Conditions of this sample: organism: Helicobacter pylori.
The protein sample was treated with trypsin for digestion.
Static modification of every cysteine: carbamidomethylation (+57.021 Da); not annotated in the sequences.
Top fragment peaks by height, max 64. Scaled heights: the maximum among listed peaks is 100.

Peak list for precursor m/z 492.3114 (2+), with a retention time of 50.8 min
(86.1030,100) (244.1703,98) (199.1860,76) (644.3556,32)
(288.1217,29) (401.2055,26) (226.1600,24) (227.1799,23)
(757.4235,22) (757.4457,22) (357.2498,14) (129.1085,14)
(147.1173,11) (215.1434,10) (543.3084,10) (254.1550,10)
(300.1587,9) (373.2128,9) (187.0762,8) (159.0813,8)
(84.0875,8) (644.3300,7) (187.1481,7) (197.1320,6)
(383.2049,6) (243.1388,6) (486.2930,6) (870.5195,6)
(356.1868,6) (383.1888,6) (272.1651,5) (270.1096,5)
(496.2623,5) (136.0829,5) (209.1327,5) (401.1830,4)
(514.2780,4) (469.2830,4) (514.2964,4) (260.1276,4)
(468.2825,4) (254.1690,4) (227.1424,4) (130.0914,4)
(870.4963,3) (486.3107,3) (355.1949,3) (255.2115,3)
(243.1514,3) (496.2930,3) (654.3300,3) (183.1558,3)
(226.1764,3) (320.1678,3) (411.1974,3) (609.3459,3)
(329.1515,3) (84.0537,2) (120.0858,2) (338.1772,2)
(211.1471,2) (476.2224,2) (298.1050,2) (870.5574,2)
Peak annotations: 147.1173 [y1 +K], 244.1703 [y2 +P], 357.2498 [y3 +L], 486.2930 [y4 +E], 543.3084 [y5 +G], 272.1651 [y5(2+)], 644.3556 [y6 +T], 757.4457 [y7 +L], 870.5195 [y8 +L], 227.1799 [b2 +LL], 130.0914 [y1-17], 227.1424 [y2-17], 468.2825 [y4-18], 469.2830 [y4-17], 609.3459 [b6-18], 199.1860 [a2], 187.1481 [internal LT-28], 197.1320 [internal LT-18], 211.1471 [internal LP], 215.1434 [internal LT], 243.1388 [internal EL], 270.1096 [internal TGE-18], 288.1217 [internal TGE], 300.1587 [internal GEL], 401.2055 [internal LTGE]
Potential peptides:
  LLLTGELPK	0.99
PTMs: none | Molecular formula: C46H82N10O13 | Mass error: +2.0 ppm | Share of listed intensity explained: 58% | Backbone bonds with an ion: 8 of 8 | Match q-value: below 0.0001 | From protein: Citrate synthase (gltA, P56062) | Position in protein: 88-96 | Organism: Helicobacter pylori